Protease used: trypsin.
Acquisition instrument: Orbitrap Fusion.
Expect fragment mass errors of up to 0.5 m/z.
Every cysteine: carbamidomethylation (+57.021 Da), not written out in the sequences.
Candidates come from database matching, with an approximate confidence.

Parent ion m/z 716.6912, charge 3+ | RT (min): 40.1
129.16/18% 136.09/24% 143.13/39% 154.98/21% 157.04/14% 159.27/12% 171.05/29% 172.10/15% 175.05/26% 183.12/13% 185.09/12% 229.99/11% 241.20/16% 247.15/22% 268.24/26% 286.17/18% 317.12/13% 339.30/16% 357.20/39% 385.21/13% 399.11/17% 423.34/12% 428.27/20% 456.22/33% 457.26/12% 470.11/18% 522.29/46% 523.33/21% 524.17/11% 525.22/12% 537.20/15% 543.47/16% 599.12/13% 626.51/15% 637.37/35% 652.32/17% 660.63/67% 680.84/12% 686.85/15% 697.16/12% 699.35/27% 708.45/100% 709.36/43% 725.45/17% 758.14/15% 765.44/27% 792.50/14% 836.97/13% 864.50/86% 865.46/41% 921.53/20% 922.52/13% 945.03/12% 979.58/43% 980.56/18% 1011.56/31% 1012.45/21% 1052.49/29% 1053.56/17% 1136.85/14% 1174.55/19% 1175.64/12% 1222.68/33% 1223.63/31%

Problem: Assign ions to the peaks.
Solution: 136.09 [immonium Y], 143.13 [a2], 157.04 [y1-H2O], 171.05 [b2], 175.05 [y1], 357.20 [b4], 428.27 [a5], 456.22 [b5], 457.26 [b5+i], 522.29 [y4], 523.33 [y4+i], 626.51 [b7], 637.37 [y5], 708.45 [y6], 709.36 [y6+i], 725.45 [b8], 864.50 [y8], 865.46 [y8+i], 979.58 [y9], 980.56 [y9+i], 1222.68 [y11], 1223.63 [y11+i]

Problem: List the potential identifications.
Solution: {"AVADVIGVSNDQDGVADAIYR": "confident"}